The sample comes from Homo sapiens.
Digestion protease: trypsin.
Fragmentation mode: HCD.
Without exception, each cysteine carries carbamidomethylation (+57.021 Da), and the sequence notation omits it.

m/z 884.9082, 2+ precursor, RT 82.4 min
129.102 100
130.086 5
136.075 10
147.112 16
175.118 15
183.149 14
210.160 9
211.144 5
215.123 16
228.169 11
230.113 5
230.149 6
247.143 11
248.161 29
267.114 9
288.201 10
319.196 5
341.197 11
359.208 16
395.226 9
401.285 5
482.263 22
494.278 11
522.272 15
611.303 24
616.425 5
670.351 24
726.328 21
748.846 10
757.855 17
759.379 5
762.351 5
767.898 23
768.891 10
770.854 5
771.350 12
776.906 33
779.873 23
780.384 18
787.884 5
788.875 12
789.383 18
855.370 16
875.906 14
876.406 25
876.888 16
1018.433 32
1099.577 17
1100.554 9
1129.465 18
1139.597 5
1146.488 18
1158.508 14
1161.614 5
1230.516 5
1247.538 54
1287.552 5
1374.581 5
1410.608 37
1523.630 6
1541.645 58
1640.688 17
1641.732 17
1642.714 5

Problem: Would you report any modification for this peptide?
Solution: Nope.

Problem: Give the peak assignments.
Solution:
147.112 → y1
248.161 → y2
395.226 → y3
482.263 → y4
611.303 → y5
726.328 → y6
855.370 → y7
1018.433 → y8
1146.488 → y9
1247.538 → y10
1410.608 → y11
1541.645 → y12
228.169 → b2
359.208 → b3
522.272 → b4
1158.508 → b9
1287.552 → b10
1374.581 → b11
129.102 → y1-H2O
130.086 → y1-NH3
230.149 → y2-H2O
1129.465 → y9-NH3
1230.516 → y10-NH3
1523.630 → y12-H2O
210.160 → b2-H2O
211.144 → b2-NH3
341.197 → b3-H2O
494.278 → a4
875.906 → precursor-H2O^2
230.113 → TQ internal
136.075 → imm Y
876.406 → precursor-H2O^2 M+1

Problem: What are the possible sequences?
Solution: KVMYTQYEDESFTK
Probability correct: 99%
Not ruled out: n/a